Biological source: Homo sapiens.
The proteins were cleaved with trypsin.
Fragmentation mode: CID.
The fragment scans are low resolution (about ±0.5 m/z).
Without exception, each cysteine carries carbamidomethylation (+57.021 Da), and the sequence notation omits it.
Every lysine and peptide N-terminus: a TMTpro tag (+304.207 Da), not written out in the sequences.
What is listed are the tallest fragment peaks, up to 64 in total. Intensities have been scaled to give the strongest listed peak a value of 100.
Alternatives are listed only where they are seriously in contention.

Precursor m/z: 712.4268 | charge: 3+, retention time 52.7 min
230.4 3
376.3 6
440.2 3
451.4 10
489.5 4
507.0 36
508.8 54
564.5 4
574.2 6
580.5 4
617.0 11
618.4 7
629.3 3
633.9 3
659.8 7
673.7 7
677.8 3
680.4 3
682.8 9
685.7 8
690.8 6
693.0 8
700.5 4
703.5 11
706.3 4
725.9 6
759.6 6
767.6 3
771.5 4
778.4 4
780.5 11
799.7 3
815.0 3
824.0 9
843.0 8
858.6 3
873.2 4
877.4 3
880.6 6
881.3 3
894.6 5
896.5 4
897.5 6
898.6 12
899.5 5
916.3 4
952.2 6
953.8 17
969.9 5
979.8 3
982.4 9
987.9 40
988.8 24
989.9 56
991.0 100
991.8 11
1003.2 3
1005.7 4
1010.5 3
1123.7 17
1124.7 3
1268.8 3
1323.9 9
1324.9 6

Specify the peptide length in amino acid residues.
10 residues long.

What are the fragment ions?
376.3  b1
451.4  y1
489.5  b2
507.0  y7^3 or y3^2
564.5  y4^2
580.5  y2
618.4  b3
759.6  y7^2
824.0  y8^2
843.0  b9^2
880.6  y9^2
894.6  b5
1123.7  b7
1124.7  b7+i

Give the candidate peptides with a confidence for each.
  AIELYNDKEK (firm, 99%)